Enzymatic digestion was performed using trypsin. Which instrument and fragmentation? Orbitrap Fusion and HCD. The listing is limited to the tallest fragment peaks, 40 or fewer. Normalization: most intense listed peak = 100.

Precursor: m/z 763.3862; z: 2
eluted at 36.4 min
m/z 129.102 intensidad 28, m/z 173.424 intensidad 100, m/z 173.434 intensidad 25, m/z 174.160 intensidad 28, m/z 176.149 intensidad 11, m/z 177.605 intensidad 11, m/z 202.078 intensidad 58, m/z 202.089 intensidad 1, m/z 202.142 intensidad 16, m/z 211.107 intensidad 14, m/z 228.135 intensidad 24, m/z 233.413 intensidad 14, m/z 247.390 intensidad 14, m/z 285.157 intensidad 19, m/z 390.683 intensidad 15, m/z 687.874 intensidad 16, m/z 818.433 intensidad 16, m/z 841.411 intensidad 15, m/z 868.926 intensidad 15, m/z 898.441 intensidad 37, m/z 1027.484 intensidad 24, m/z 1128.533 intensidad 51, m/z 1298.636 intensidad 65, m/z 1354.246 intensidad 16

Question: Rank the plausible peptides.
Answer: {"VQGLTEGVQYEFR": 0.99}

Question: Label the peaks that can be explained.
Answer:
841.411: y6
898.441: y7
1027.484: y8
1128.533: y9
1298.636: y11
228.135: b2
285.157: b3
211.107: b2-NH3

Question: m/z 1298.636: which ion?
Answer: m/z 1298.636 is assigned as y11, that is, the last 11 residues (GLTEGVQYEFR), charge 1+.

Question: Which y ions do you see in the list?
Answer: y6, y7, y8, y9 and y11.

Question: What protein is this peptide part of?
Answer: Titin isoform X1 (ttn.2, A0A1S3PNJ9, Salmo salar), residues 19078 to 19090 (shared; other genes: 1).